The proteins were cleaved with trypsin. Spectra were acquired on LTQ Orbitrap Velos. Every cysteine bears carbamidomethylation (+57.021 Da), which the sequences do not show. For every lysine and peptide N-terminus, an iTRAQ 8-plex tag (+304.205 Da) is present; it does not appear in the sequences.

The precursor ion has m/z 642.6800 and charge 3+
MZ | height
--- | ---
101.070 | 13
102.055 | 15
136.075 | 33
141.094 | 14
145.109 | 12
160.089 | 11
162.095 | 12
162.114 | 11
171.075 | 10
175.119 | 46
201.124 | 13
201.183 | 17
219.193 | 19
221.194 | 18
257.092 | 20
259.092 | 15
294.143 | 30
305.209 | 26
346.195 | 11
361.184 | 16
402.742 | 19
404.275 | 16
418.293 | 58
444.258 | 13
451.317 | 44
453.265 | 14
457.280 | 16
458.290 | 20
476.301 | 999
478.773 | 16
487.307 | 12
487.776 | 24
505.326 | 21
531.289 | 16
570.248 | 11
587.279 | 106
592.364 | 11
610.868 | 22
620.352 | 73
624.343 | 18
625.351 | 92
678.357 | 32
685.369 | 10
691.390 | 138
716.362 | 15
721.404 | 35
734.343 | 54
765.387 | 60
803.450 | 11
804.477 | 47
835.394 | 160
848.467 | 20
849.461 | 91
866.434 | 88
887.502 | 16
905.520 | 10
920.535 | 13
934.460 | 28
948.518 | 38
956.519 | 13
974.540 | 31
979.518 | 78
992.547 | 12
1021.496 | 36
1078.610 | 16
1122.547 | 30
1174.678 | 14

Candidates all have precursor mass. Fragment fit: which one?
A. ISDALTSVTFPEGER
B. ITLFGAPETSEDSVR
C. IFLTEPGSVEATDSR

A

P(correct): 0.99
Fragment matches: [(102.055, "E immonium"), (175.119, "y1"), (294.143, "y5^2+"), (361.184, "y3"), (418.293, "b1"), (505.326, "b2"), (570.248, "y5-17"), (587.279, "y5"), (592.364, "a3"), (620.352, "b3"), (691.390, "b4"), (734.343, "y6"), (804.477, "b5"), (835.394, "y7"), (887.502, "b6-18"), (905.520, "b6"), (934.460, "y8"), (974.540, "b7-18"), (992.547, "b7"), (1021.496, "y9"), (1122.547, "y10"), (1174.678, "b9-18")]